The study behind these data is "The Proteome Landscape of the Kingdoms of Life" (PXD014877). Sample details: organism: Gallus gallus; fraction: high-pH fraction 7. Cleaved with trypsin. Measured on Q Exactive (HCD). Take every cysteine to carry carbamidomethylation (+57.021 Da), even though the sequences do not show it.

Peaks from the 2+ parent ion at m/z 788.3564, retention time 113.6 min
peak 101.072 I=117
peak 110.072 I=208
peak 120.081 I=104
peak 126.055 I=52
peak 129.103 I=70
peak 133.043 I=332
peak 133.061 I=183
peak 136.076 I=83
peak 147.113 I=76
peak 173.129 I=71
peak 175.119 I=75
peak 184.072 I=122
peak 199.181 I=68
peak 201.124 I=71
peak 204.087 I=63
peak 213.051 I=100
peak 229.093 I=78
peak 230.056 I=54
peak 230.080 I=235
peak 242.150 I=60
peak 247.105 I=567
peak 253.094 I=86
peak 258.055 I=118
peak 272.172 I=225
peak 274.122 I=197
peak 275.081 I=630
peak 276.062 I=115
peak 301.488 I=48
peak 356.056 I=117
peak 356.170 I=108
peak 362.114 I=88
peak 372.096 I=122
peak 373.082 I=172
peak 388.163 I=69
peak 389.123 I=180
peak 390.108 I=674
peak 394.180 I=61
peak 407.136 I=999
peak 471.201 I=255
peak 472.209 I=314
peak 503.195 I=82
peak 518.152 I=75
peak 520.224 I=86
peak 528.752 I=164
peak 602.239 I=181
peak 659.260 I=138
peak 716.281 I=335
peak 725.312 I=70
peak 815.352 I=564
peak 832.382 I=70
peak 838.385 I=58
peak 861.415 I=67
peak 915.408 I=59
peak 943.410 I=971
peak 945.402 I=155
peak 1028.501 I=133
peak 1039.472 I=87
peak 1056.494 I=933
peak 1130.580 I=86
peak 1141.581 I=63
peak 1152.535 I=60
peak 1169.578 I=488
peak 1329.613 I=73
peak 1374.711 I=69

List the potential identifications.
1. AFHDMGGVQLICNN | near certain

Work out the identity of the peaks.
[(133.06, "y(1)"), (247.11, "y(2)"), (407.14, "y(3)"), (520.22, "y(4)"), (356.17, "b(3)"), (471.20, "b(4)"), (602.24, "b(5)"), (659.26, "b(6)"), (716.28, "b(7)"), (815.35, "b(8)"), (943.41, "b(9)"), (472.21, "b(9)²⁺"), (1056.49, "b(10)"), (528.75, "b(10)²⁺"), (1169.58, "b(11)"), (1329.61, "b(12)"), (229.09, "y(2)-H2O"), (230.08, "y(2)-NH3"), (389.12, "y(3)-H2O"), (390.11, "y(3)-NH3"), (503.20, "y(4)-NH3"), (1039.47, "b(10)-NH3"), (1028.50, "a(10)"), (1141.58, "a(11)"), (242.15, "internal QL"), (253.09, "internal HD"), (274.12, "internal IC"), (275.08, "internal CN"), (388.16, "internal ICN"), (101.07, "imm. Q"), (110.07, "imm. H"), (120.08, "imm. F"), (133.04, "imm. C(cam)")]